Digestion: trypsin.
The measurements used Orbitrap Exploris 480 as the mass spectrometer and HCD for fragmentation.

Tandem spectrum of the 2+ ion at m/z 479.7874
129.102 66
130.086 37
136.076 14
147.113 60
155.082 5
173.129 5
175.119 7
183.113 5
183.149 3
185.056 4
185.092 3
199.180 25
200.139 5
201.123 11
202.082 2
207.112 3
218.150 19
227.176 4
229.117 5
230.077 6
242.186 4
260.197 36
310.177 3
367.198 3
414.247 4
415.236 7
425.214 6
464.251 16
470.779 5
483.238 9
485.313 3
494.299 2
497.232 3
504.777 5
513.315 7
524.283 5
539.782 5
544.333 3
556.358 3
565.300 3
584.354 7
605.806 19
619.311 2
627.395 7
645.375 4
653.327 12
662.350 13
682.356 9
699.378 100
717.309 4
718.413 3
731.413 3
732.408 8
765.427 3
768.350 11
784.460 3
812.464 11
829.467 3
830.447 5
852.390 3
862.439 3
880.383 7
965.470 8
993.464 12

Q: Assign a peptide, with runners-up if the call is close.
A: RGVTVADLK
Assignment confidence: 0.98

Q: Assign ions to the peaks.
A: 129.102 (y1-H2O) | 130.086 (y1-NH3) | 147.113 (y1) | 173.129 (int. VT-CO) | 183.113 (int. VT-H2O) | 201.123 (int. VT) | 229.117 (int. DL) | 242.186 (y2-H2O) | 260.197 (y2) | 414.247 (b4) | 470.779 (prec-H2O++) | 513.315 (b5) | 556.358 (a6) | 584.354 (b6) | 682.356 (b7-NH3) | 699.378 (b7) | 784.460 (y8-H2O) | 812.464 (b8)